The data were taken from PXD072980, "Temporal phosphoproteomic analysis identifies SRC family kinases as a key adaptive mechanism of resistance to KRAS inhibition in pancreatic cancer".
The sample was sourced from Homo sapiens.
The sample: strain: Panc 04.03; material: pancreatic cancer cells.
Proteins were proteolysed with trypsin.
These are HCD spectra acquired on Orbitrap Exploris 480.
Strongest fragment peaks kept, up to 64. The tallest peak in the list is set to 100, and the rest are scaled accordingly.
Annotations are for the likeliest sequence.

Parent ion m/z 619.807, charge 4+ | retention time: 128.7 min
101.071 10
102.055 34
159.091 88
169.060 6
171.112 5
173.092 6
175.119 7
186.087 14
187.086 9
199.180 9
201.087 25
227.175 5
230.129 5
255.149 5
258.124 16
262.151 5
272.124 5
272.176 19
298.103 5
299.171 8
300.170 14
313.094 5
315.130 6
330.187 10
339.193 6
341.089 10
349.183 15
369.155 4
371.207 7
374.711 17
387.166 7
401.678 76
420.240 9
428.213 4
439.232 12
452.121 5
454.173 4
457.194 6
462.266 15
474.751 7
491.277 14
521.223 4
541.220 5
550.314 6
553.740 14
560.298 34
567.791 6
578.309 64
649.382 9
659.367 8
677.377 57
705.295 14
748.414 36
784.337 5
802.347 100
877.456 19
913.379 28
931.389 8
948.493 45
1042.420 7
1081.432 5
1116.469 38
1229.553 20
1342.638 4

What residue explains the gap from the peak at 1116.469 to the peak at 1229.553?
gap=113.084; residue=leucine or isoleucine (L/I); residue mass=113.084

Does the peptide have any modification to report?
Yes. Modification(s): a TMTpro tag on the N-terminus and phosphorylation on Y15.

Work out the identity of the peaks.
{"y6": 802.35, "immonium W": 159.09, "y6^2": 401.68, "b3": 578.31, "b4": 677.38, "b7": 948.49, "y9": 1116.47, "b5": 748.41, "immonium E": 102.06, "b3-H2O": 560.30, "y7-H2O": 913.38, "internal AE": 201.09, "y10": 1229.55, "b6": 877.46, "internal WL-CO": 272.18, "internal AW": 258.12, "y3": 349.18, "y4": 462.27, "internal GQ": 186.09, "b2": 491.28, "y5": 705.30, "internal WL": 300.17, "immonium Q": 101.07, "internal PY[+79.9663]": 341.09, "b1": 420.24, "a4": 649.38, "internal LL-CO": 199.18, "b4-H2O": 659.37, "y7": 931.39, "internal LGQ": 299.17, "y8-NH3": 1042.42, "internal AWL": 371.21, "y1": 175.12, "internal EAW": 387.17, "internal GQE": 315.13, "a3": 550.31, "y7-H2O^2": 457.19, "internal AE-CO": 173.09, "y6-H2O": 784.34, "internal PY[+79.9663]-CO": 313.09, "internal AW-CO": 230.13, "internal AEA": 272.12, "y2": 262.15, "internal VA": 171.11, "internal LL": 227.18, "y11": 1342.64, "internal PY[+79.9663]L": 454.17, "internal EAW-H2O": 369.16, "internal LGQE": 428.21, "y8-H2O^2": 521.22}

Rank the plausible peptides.
[+304.2071]-DASVAEAWLLGQEPY[+79.9663]LSSR (confidence 99%)

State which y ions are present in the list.
y1, y2, y3, y4, y5, y6, y7, y9, y10 and y11.

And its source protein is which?
Spectrin beta chain, non-erythrocytic 1 (SPTBN1, Q01082), residues 2025 to 2043.

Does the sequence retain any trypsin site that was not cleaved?
None were missed.